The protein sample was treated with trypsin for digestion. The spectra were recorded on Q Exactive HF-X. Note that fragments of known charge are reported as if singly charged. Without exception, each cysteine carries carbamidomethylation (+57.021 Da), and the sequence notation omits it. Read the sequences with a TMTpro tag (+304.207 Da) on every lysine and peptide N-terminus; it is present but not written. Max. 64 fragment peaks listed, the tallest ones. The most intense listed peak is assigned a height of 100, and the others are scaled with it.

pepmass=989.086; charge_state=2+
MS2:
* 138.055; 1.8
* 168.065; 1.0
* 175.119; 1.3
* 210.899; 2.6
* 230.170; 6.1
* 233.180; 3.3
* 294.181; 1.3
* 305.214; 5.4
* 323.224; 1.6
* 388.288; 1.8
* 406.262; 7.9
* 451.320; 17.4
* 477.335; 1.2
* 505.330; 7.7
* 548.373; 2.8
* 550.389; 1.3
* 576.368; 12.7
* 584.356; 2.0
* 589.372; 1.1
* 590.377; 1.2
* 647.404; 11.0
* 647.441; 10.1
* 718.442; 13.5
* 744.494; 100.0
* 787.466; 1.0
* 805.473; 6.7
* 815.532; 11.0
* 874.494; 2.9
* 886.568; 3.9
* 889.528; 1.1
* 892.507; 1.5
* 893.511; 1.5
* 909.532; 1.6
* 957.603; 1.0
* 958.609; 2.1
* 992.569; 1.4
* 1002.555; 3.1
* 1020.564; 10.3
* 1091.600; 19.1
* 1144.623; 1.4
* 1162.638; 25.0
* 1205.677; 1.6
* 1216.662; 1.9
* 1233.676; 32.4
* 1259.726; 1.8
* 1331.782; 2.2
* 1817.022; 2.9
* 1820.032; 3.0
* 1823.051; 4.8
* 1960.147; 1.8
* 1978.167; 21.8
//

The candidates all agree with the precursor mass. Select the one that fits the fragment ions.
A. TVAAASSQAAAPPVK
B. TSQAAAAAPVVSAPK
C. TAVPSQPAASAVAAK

A = TVAAASSQAAAPPVK. Matching the b and y ions to the spectrum gives 19 for A, 3 for B and 3 for C.

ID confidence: confident
Assignments:
294.18 int PPV
305.21 tag ion
406.26 b1+
451.32 y1+
477.34 a2+
505.33 b2+
548.37 a3+
550.39 y2+
576.37 b3+
647.40 b4+
647.44 y3+
718.44 b5+
744.49 y4+
787.47 b6-H2O+
805.47 b6+
815.53 y5+
874.49 b7-H2O+
886.57 y6+
892.51 b7+
893.51 b7+ 13C
957.60 y7+
992.57 a8+
1002.56 b8-H2O+
1020.56 b8+
1091.60 b9+
1144.62 b10-H2O+
1162.64 b10+
1205.68 a11+
1233.68 b11+
1259.73 y10+